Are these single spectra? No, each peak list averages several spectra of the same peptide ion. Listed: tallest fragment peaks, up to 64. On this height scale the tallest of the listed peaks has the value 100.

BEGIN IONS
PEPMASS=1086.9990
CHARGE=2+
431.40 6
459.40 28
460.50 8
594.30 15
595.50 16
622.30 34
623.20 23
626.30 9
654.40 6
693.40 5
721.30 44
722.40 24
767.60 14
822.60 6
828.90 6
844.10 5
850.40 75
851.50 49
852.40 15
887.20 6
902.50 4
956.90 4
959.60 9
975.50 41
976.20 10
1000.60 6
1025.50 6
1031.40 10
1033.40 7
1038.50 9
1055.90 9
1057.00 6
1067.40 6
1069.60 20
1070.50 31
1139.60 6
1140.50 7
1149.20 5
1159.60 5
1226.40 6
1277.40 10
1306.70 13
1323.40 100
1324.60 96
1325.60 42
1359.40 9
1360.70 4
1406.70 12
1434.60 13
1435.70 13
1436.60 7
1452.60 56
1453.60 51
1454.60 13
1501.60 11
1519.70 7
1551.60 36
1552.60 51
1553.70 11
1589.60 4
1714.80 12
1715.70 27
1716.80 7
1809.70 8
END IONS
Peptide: Q(pyro)LPHYVEPSNEELC(cam)EAFK
Reliability: 99%
Molecular formula: C97H141N23O32S
Share of listed intensity explained: 62%
Order not fixed by the main ion series: L2-H4, C14-K18
Marked peaks:
mz,ion
654.40,y5
1025.50,y8
1139.60,y9
1226.40,y10
1323.40,y11
1452.60,y12
1551.60,y13
1714.80,y14
1031.40,y17++
459.40,b4
622.30,b5
721.30,b6
850.40,b7
1277.40,b11
1406.70,b12
1519.70,b13
1434.60,y12-H2O
1501.60,b13-H2O
431.40,a4
594.30,a5
693.40,a6
767.60,y6 or y13-H2O++
460.50,b4 13C
722.40,b6 13C
851.50,b7 13C
1324.60,y11 13C
1435.70,y12-H2O 13C
1453.60,y12 13C

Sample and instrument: Species: Gallus gallus. The technique used to fragment the peptides was CID. Expect fragment mass errors of up to 0.5 m/z.